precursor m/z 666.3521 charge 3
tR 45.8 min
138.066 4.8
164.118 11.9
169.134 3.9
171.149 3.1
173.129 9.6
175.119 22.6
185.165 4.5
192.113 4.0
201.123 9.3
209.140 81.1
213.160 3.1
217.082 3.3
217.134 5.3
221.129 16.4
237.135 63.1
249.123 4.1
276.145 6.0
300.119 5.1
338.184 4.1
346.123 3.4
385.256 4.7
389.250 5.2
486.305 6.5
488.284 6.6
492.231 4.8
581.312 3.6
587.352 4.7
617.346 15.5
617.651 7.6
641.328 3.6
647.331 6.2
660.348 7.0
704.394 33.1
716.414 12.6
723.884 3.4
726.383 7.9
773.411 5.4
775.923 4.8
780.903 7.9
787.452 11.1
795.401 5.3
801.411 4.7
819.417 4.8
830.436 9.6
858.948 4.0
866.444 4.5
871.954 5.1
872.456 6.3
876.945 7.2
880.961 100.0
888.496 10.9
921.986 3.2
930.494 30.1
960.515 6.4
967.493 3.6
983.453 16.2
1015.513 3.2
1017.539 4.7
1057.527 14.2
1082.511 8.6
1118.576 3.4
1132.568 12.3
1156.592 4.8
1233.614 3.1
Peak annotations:
y(1): 175.119
y(3): 389.250
y(6): 704.394
y(7): 819.417
y(13)++: 723.884
y(14)++: 780.903
y(15)++: 830.436
y(16)++: 880.961
y(17)++: 930.494
b(2): 237.135
b(3): 338.184
b(8): 866.444
b(12)++: 647.331
y(7)-H2O: 801.411
y(9)-NH3: 1015.513
y(16)-H2O++: 871.954
y(17)-NH3++: 921.986
a(2): 209.140
prec-H2O+++: 660.348
int. VT-CO: 173.129
int. VT: 201.123
int. SE: 217.082
y(16)-H2O++ M+1: 872.456
Top hit: HVTVNDLSVGRN(+0.98)VSETIR
Probability: 99%
Alternative assignments: none close
Mods: deamidation on N12
Calculated monoisotopic mass: 1996.0338 Da
Intensity explained: 60%
Bonds covered: 10 of 17
Protein: Alkyl hydroperoxide reductase C (ahpC, Q1DC07)
Protein positions: 137-154
Taxon: Myxococcus xanthus
Residues whose order the peaks leave open: D6-S8, V9-R11, V13-E15, T16-I17

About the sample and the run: The sample was obtained from Myxococcus xanthus DK 1622. Conditions of this sample: strain: DK1622 derivative. Enzyme used for proteolysis: trypsin. Instrument for these spectra: Q Exactive.